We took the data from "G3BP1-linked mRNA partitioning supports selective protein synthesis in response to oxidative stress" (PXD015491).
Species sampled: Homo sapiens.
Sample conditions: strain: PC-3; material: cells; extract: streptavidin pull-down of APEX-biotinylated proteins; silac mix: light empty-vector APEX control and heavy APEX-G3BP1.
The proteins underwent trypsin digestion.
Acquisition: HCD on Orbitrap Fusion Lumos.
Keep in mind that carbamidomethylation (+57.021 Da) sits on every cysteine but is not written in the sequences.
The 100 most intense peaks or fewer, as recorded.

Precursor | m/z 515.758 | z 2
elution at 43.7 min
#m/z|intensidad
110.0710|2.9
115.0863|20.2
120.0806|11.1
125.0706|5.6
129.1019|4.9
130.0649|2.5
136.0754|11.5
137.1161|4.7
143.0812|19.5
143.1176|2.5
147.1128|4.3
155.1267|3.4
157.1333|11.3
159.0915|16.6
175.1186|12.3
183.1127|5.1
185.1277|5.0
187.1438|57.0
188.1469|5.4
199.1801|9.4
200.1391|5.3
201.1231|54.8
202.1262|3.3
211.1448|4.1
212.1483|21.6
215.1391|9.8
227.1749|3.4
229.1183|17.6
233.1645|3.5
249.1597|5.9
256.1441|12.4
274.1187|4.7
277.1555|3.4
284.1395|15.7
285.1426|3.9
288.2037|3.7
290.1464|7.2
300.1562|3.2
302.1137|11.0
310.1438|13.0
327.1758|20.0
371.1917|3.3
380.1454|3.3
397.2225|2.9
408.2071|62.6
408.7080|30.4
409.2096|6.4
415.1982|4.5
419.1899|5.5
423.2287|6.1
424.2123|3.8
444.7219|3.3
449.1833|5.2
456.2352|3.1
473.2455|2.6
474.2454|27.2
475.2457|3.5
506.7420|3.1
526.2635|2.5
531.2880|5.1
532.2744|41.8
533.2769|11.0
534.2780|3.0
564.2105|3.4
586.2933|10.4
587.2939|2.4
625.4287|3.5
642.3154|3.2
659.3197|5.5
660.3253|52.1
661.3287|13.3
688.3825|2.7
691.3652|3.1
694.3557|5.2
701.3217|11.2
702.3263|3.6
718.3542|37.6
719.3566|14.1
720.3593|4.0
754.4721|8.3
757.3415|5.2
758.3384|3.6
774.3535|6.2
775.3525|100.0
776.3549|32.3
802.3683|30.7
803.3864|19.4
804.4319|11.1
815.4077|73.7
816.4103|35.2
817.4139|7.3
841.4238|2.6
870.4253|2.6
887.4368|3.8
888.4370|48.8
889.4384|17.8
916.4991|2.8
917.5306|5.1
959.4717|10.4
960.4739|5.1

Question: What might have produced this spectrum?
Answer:
* AAIDWFDGK(+8) - 99%

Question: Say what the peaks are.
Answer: 115.0863 a2 | 120.0806 F immonium | 125.0706 b2-H2O | 137.1161 y1-H2O | 143.0812 b2 | 155.1267 y1 | 159.0915 W immonium | 212.1483 y2 | 300.1562 int AID | 327.1758 y3 | 371.1917 b4 | 415.1982 int IDW | 444.7219 y7^2+ | 449.1833 int DWF | 456.2352 y4-H2O | 474.2454 y4 | 475.2457 y4 iso1 | 564.2105 int DWFD | 642.3154 y5-H2O | 660.3253 y5 | 661.3287 y5 iso1 | 757.3415 y6-H2O | 758.3384 y6-H2O iso1 | 775.3525 y6 | 776.3549 y6 iso1 | 870.4253 y7-H2O | 888.4370 y7 | 889.4384 y7 iso1 | 959.4717 y8 | 960.4739 y8 iso1